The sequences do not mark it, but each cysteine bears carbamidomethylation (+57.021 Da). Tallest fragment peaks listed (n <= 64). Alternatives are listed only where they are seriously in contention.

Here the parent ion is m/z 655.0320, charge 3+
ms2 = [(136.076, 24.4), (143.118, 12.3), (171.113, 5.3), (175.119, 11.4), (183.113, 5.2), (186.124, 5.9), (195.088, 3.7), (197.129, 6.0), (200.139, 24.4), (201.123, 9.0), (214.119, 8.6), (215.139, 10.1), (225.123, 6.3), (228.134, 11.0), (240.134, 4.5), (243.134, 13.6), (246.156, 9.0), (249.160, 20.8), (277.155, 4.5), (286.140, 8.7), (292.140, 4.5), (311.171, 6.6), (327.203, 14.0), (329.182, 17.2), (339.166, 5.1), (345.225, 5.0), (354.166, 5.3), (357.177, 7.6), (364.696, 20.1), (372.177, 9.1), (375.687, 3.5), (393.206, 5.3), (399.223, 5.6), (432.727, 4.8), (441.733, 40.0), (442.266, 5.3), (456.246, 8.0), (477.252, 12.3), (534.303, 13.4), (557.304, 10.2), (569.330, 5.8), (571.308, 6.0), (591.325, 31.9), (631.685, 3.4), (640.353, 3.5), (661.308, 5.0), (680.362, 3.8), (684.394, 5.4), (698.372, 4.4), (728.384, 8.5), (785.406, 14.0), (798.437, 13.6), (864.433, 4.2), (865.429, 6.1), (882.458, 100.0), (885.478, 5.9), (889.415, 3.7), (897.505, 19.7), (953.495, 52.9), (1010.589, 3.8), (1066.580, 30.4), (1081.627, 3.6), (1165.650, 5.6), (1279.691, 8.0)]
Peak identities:
| m/z | ion |
|---|---|
| 136.076 | immonium Y |
| 175.119 | y_1 |
| 183.113 | b_2-NH3 |
| 186.124 | int(NV-CO) |
| 195.088 | int(GH) |
| 197.129 | int(PV) |
| 200.139 | b_2 |
| 214.119 | int(NV) |
| 215.139 | int(EL-CO) |
| 225.123 | int(EL-H2O) |
| 228.134 | int(IN) |
| 243.134 | int(EL) |
| 277.155 | b_5-H2O++ |
| 292.140 | int(PGH) |
| 311.171 | b_3-H2O |
| 327.203 | int(INV) |
| 329.182 | b_3 |
| 339.166 | int(EIN-H2O) |
| 354.166 | int(ELE-H2O) |
| 357.177 | int(EIN) |
| 364.696 | y_6++ |
| 372.177 | int(ELE) |
| 393.206 | y_7++ |
| 441.733 | y_8++ |
| 442.266 | b_4 |
| 456.246 | int(EINV) |
| 477.252 | y_9++ |
| 534.303 | y_4 |
| 571.308 | b_5 |
| 591.325 | y_5 |
| 640.353 | y_12++ |
| 684.394 | b_6 |
| 728.384 | y_6 |
| 785.406 | y_7 |
| 798.437 | b_7 |
| 865.429 | y_8-NH3 |
| 882.458 | y_8 |
| 897.505 | b_8 |
| 953.495 | y_9 |
| 1010.589 | b_9 |
| 1066.580 | y_10 |
| 1081.627 | b_10 |
| 1165.650 | y_11 |
| 1279.691 | y_12 |
ID: AKELEINVIAPGHGPVYR
Probability correct: 0.99
Mods: none
Chemical formula: C89H143N25O25
Protein: Beta-lactamase domain protein (Cthe_1485, A3DFI5)
Species: Acetivibrio thermocellus
Order not fixed by the main ion series: A1-K2, P15-Y17

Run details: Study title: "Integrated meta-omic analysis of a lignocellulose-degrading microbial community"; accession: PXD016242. Sample conditions: organism: SEM1b microbial consortium (Ruminiclostridium thermocellum, Coprothermobacter proteolyticus, Methanothermobacter thermautotrophicus and others); material: cells from culture; medium: spruce cellulose medium; time: 23 h. Enzyme used for proteolysis: trypsin. MS/MS on Q Exactive, fragmentation by HCD.